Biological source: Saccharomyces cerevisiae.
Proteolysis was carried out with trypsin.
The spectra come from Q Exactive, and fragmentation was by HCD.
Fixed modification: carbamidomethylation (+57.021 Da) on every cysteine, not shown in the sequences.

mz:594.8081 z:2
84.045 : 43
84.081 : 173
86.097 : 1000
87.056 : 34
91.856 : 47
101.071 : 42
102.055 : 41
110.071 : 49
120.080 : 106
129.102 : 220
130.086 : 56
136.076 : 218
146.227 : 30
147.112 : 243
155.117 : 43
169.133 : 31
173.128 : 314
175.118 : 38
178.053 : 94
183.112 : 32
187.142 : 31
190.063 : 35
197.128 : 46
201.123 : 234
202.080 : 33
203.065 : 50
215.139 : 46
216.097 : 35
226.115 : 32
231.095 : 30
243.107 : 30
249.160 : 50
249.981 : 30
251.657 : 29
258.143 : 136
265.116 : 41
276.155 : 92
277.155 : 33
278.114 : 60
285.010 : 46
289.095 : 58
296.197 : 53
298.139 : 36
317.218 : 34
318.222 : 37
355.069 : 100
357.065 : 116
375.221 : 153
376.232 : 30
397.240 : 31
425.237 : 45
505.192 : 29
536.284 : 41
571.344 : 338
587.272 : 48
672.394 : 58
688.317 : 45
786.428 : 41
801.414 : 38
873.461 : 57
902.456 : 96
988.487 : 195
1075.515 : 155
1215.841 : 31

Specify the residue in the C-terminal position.
Lysine, i.e. K.

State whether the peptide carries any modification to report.
Nope.

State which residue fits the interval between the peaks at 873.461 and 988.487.
The gap amounts to 115.026; the matching residue is aspartate (D) at residue mass 115.027.

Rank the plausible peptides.
1) LSDSNTPVVEK: 0.99

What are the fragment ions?
imm. L/I 86.097, y5 571.344, a2 173.128, y1 147.112, b2 201.123, y1-H2O 129.102, y9 988.487, imm. K-NH3 84.081, y10 1075.515, y3 375.221, y2-H2O 258.143, y2 276.155, y6 672.394, y8 873.461, y1-NH3 130.086, PVV internal 296.197, SD internal 203.065, PV internal 197.128, PVVE internal 425.237, imm. E-H2O 84.045, imm. E 102.055, y7 786.428, b3-H2O 298.139, NT internal 216.097, imm. N 87.056, SN internal 202.080, b2-H2O 183.112, TPVV internal 397.240, PV-CO internal 169.133

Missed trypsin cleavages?
No, none.

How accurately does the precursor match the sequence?
Theoretical m/z 594.8090; mass error -1.5 ppm.

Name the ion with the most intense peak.
What appears at m/z 86.097 is imm. L/I, namely the immonium ion of leucine or isoleucine.

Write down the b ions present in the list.
b2.